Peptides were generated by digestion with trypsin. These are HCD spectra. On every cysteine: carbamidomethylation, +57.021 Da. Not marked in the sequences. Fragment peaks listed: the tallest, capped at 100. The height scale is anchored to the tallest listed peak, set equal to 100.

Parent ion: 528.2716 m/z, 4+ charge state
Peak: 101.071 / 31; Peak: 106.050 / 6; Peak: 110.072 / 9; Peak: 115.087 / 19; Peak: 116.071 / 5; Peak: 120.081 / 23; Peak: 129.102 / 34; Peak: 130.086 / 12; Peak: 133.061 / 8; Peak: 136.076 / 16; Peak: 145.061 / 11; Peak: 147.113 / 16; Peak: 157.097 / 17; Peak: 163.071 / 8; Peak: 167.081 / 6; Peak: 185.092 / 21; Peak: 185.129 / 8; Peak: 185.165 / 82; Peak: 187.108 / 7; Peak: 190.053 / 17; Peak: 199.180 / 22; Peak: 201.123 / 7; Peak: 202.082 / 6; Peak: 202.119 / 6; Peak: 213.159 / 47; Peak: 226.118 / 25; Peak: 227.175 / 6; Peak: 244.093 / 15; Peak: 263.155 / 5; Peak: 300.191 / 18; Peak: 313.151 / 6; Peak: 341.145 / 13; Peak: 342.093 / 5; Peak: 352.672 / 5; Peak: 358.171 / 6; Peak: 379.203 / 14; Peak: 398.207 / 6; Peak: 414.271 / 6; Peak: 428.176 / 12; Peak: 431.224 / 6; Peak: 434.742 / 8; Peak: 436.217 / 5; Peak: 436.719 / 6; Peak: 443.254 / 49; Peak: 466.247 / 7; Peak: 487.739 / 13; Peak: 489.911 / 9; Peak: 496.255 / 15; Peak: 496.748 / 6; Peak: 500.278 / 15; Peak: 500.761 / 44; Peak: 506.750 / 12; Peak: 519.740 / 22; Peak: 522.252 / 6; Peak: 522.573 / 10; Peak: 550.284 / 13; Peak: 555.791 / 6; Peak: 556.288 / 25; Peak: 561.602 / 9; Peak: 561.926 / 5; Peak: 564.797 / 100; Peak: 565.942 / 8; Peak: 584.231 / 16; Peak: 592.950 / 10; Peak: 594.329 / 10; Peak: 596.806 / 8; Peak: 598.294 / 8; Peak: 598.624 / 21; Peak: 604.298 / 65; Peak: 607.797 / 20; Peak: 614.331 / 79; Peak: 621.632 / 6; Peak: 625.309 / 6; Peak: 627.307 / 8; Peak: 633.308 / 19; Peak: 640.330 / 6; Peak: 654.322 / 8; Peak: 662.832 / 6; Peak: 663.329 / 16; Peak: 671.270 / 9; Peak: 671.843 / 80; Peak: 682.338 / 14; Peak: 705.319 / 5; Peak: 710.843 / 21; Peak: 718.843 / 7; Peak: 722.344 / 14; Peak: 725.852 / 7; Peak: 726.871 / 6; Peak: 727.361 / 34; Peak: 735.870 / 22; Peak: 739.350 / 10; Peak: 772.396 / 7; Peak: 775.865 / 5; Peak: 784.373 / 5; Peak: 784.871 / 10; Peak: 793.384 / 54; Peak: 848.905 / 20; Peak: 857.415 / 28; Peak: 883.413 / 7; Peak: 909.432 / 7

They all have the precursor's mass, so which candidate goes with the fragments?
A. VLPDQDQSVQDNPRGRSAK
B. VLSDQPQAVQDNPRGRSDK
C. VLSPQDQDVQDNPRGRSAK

Best fit: C

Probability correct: 99%
Identified fragments: immonium Q 101.071; y1-H2O 129.102; y1-NH3 130.086; y1 147.113; internal-SP-CO 157.097; internal-SP-H2O 167.081; internal-SP 185.092; a2 185.165; y2-NH3 201.123; b2 213.159; internal-PQ 226.118; internal-QD 244.093; b3 300.191; internal-SPQ 313.151; internal-PQD 341.145; internal-SPQD 428.176; y8-NH3++ 434.742; y8++ 443.254; y9++ 500.761; y10-H2O++ 555.791; y10-NH3++ 556.288; y10++ 564.797; internal-PQDQD 584.231; y16+++ 604.298; y11++ 614.331; y17+++ 633.308; b6 640.330; y12-H2O++ 662.832; y12-NH3++ 663.329; y12++ 671.843; y13-H2O++ 726.871; y13-NH3++ 727.361; y13++ 735.870; y14-H2O++ 784.373; y14-NH3++ 784.871; y14++ 793.384; y15-NH3++ 848.905; y15++ 857.415; b8 883.413